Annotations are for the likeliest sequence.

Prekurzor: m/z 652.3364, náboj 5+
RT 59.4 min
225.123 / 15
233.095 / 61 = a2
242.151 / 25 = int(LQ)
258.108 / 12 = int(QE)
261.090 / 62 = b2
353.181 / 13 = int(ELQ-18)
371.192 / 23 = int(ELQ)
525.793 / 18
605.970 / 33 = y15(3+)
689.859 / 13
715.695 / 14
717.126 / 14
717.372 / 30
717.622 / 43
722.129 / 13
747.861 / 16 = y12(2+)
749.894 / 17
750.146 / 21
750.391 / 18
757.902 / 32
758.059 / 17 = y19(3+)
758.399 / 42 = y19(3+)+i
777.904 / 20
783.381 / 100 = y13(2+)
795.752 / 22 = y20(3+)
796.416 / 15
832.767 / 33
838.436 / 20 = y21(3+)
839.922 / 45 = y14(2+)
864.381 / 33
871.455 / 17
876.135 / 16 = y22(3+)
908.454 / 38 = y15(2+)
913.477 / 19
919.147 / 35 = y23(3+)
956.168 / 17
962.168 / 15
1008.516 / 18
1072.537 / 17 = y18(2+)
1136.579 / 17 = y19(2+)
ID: MELQEIQLKEAKHIAEEADRKYEEVAR with an M+1 precursor [0.75] / MELQEIQ(deam)LKEAKHIAEEADRKYEEVAR [0.05] / MELQ(deam)EIQLKEAKHIAEEADRKYEEVAR [0.05]
Taxon: Homo sapiens

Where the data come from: Organism of origin: Homo sapiens. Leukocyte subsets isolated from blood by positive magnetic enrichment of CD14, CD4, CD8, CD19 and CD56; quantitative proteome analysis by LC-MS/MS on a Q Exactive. Experimental condition: clinical group: rheumatoid arthritis; material: CD14+ monocytes; method: LC-MS/MS Q Exactive. Enzymatic digestion was performed using trypsin. Acquired with HCD fragmentation.